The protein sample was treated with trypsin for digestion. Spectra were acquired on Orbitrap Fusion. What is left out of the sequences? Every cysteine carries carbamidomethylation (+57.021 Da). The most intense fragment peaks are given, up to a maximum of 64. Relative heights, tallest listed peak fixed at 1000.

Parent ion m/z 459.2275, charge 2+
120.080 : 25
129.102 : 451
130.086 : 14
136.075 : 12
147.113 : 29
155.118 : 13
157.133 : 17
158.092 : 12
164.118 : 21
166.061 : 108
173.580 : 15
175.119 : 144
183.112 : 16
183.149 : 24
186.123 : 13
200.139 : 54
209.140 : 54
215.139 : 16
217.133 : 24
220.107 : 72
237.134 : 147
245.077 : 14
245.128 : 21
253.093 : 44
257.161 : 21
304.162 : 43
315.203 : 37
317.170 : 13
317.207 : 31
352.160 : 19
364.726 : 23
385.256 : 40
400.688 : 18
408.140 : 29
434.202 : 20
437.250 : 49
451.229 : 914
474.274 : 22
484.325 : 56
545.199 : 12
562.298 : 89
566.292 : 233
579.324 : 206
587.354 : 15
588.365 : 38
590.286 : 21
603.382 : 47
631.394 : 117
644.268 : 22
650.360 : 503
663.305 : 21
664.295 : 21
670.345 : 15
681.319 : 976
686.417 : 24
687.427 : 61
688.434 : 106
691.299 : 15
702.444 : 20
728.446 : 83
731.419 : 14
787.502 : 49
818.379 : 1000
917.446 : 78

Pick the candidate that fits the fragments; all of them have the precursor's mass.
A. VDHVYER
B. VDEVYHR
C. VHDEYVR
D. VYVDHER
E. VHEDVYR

Candidate C.

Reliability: near certain, 99%
Interpreted peaks:
136.075,imm. Y
158.092,y1-NH3+
175.119,y1+
209.140,a2+
237.134,b2+
245.077,internal DE
253.093,internal HD
257.161,y2-NH3+
352.160,b3+
400.688,y6-H2O++
408.140,internal DEY
437.250,y3+
545.199,internal HDEY
566.292,y4+
644.268,b5+
663.305,y5-H2O+
664.295,y5-NH3+
681.319,y5+
818.379,y6+
917.446,parent+